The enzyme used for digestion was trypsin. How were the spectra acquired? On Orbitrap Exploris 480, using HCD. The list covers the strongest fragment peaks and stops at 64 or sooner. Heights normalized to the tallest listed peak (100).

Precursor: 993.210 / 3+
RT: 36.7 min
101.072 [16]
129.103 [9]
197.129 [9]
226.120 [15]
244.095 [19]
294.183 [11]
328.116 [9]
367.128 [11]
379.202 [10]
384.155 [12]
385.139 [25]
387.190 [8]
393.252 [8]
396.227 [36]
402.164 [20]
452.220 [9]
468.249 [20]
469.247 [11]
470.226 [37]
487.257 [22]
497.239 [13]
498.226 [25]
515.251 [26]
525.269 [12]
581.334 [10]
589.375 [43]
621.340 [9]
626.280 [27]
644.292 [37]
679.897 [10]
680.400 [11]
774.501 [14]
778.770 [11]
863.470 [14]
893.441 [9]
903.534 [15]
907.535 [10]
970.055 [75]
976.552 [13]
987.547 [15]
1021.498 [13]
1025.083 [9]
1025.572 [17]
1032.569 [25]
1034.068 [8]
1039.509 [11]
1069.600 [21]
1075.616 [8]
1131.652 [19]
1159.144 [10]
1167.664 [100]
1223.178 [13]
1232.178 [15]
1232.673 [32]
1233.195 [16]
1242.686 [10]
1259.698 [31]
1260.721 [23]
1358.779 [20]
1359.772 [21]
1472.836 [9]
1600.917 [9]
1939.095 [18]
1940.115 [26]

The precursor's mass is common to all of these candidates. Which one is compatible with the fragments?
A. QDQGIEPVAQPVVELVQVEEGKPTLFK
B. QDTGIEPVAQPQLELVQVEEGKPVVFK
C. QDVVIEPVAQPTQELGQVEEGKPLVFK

B (QDTGIEPVAQPQLELVQVEEGKPVVFK). Counting the matched b and y ions gives 2 for A, 23 for B and 4 for C.

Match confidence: secure, 99%
Fragment annotation: 294.18 -> y2, 393.25 -> y3, 197.13 -> y3^2+, 589.38 -> y5, 774.50 -> y7, 903.53 -> y8, 1032.57 -> y9, 1131.65 -> y10, 1259.70 -> y11, 1358.78 -> y12, 679.90 -> y12^2+, 1600.92 -> y14, 1939.10 -> y17, 970.06 -> y17^2+, 1034.07 -> y18^2+, 1069.60 -> y19^2+, 1167.66 -> y21^2+, 1232.18 -> y22^2+, 244.10 -> b2, 402.16 -> b4, 515.25 -> b5, 644.29 -> b6, 1039.51 -> b10, 129.10 -> y1-H2O, 1242.69 -> y11-NH3, 1025.08 -> y18-H2O^2+, 1025.57 -> y18-NH3^2+, 1159.14 -> y21-NH3^2+, 1223.18 -> y22-H2O^2+, 328.12 -> b3-NH3, 384.16 -> b4-H2O, 385.14 -> b4-NH3, 497.24 -> b5-H2O, 498.23 -> b5-NH3, 626.28 -> b6-H2O, 893.44 -> b9-H2O, 1021.50 -> b10-H2O, 101.07 -> a1, 487.26 -> a5, 226.12 -> internal-QP, 387.19 -> internal-DTGI, 396.23 -> internal-PVAQ, 468.25 -> internal-PQLE, 581.33 -> internal-PQLEL, 621.34 -> internal-PVAQPQ, 680.40 -> internal-PQLELV, 1232.67 -> y22^2+ iso1, 1359.77 -> y12 iso1